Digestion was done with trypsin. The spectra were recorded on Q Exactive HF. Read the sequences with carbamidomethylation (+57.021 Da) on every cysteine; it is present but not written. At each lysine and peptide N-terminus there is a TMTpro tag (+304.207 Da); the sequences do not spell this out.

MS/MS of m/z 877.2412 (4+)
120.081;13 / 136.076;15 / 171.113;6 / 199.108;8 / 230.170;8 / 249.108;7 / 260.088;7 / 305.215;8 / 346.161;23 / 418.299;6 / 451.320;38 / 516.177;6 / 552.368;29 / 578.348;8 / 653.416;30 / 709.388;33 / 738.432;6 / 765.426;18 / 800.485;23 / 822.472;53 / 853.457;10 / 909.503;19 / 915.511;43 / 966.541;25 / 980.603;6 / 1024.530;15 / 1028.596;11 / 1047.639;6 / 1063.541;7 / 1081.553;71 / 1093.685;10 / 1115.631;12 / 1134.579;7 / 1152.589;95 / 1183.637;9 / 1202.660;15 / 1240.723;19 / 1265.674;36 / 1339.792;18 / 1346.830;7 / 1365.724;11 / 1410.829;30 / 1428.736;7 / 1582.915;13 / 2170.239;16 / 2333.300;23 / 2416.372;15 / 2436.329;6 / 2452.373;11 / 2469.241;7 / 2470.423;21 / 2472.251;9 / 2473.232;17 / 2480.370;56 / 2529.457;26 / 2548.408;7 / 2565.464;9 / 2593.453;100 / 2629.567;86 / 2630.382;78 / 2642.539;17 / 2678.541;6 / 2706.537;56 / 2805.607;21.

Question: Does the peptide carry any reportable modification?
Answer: Yes, the peptide carries oxidation on M5.

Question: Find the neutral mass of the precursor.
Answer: Multiplying (m/z − 1.00728) by 4 gives a neutral mass of 3504.936 Da.

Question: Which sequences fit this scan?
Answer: KNEIM[Oxidation]VAPDKDYFLIVIQNPTE
Confidence in the match: 99%

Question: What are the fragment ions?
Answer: 2593.453 b14; 2706.537 b15; 2480.370 b13; 1410.829 b7; 2529.457 b14-CH4SO; 346.161 y3; 2333.300 b12; 2805.607 b16; 1240.723 b5; 1339.792 b6; 2642.539 b15-CH4SO; 2170.239 b11; 136.076 immonium Y; 2416.372 b13-CH4SO; 120.081 immonium F; 2452.373 a13; 1093.685 b4; 2565.464 a14; 305.215 whole tag; 1346.830 b7-CH4SO; 249.108 y2; 980.603 b3; 2678.541 a15
Likely interfering peptide: TATMLSDGAIYSSIDFTTK (3+), giving 451.320 y1; 552.368 y2; 578.348 b3; 653.416 y3; 709.388 b4; 800.485 y4; 822.472 b5; 909.503 b6; 915.511 y5; 1024.530 b7; 1028.596 y6; 1081.553 b8; 1115.631 y7; 1152.589 b9; 1202.660 y8; 1265.674 b10; 1365.724 y9; 1428.736 b11